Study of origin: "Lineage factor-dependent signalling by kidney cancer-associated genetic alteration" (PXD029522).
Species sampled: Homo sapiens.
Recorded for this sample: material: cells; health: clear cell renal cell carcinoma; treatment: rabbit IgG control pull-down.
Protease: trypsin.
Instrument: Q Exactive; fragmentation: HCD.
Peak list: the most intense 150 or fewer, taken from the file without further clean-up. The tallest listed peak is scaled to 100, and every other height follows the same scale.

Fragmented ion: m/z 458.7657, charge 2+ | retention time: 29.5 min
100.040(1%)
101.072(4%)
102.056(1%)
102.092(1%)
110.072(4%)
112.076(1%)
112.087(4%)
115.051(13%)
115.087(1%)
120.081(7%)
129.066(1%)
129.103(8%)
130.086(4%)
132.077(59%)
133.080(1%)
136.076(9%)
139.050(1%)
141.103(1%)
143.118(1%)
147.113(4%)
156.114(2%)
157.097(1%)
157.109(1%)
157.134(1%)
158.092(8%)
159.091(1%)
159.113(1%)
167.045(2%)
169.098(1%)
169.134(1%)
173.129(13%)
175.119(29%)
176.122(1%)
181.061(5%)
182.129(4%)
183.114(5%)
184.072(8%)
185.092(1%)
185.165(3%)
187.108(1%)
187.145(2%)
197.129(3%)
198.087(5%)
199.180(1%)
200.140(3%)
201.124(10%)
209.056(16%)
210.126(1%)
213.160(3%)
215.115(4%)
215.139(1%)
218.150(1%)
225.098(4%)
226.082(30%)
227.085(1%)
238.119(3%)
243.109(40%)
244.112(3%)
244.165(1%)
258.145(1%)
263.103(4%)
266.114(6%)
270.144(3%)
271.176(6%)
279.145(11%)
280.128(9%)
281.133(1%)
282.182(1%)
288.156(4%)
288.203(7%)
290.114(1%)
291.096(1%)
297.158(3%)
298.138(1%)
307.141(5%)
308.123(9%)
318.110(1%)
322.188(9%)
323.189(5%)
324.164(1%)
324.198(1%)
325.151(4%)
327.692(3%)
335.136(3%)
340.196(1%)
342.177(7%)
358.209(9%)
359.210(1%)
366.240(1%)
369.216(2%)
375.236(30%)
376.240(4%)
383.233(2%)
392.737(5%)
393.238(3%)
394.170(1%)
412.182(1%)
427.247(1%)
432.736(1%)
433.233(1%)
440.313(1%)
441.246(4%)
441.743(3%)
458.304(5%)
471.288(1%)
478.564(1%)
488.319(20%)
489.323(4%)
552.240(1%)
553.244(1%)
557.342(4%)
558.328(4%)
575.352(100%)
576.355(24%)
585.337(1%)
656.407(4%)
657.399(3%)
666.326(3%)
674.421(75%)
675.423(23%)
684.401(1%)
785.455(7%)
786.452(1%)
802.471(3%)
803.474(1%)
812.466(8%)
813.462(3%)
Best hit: NQVLSLSR
Reliability: high, 85%
Runners-up: NQVSLLSR, very low, 5%
The order of two neighbouring residues is in doubt.
Mods: none
Chemical formula: C38H69N13O13
Intensity explained: 58%
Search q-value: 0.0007
Species: Homo sapiens
Peak assignments (first sequence): 101.072 (Q immonium), 112.087 (R-NH3 immonium), 157.109 (y1-H2O), 158.092 (y1-NH3), 173.129 (internal LS-CO), 175.119 (y1), 176.122 (y1 isotope), 183.114 (internal LS-H2O), 185.165 (internal VL-CO), 201.124 (internal LS), 213.160 (internal VL), 215.115 (a2), 225.098 (b2-H2O), 226.082 (b2-NH3), 227.085 (b2-NH3 isotope), 243.109 (b2), 244.112 (b2 isotope), 270.144 (internal SLS-H2O), 288.156 (internal SLS), 324.164 (b3-H2O), 325.151 (b3-NH3), 342.177 (b3), 358.209 (y3-NH3), 359.210 (y3-NH3 isotope), 375.236 (y3), 376.240 (y3 isotope), 392.737 (y7-H2O++), 393.238 (y7-H2O++ isotope), 557.342 (y5-H2O), 558.328 (y5-NH3), 575.352 (y5), 576.355 (y5 isotope), 656.407 (y6-H2O), 657.399 (y6-NH3), 674.421 (y6), 675.423 (y6 isotope), 785.455 (y7-NH3), 786.452 (y7-NH3 isotope)